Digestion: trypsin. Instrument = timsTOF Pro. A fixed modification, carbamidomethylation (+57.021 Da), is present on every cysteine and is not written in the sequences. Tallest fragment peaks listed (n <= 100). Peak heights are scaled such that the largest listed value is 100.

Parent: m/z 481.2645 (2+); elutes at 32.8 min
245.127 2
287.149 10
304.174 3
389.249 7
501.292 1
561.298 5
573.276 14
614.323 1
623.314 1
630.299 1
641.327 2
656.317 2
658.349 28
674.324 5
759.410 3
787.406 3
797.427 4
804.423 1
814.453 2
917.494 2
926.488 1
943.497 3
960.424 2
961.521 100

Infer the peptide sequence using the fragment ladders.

The precursor m/z of 481.2645 at charge 2+ translates to a neutral mass of 960.514 Da.

y fragments, read from the C-terminus, starting with one water and one proton (19.018):
y? 389.249: +370.231 = residues not identified by this step
y? 561.298: +172.049 = possibly D + G
y? 658.349: +97.051 = P
y? 814.453: +156.104 = R
Last y ion to MH+: 147.07 = F

Here is the b series, read from the N-terminus and starting from a proton (1.007):
b2 304.174: +303.167 = possibly F + R
b? 573.276: +269.102 = residues not identified by this step
b? 674.324: +101.048 = T
b? 787.406: +113.082 = L/I
The whole peptide (MH+ - H2O) lies 156.11 above the last b ion, matching R

That gives FRP[172.049 Da]TLR; these steps do not settle the rest. L = Leu or Ile.

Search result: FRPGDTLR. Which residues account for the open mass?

172.049: GD, 172.048 by calculation
Its calculated mass is 960.514 Da, and the precursor gives 960.514.

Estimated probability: 99%
Explained peaks:
389.249,y3
561.298,y5
658.349,y6
814.453,y7
304.174,b2
573.276,b5
674.324,b6
787.406,b7
641.327,y6-NH3
797.427,y7-NH3
287.149,b2-NH3
656.317,b6-H2O
759.410,a7
961.521,precursor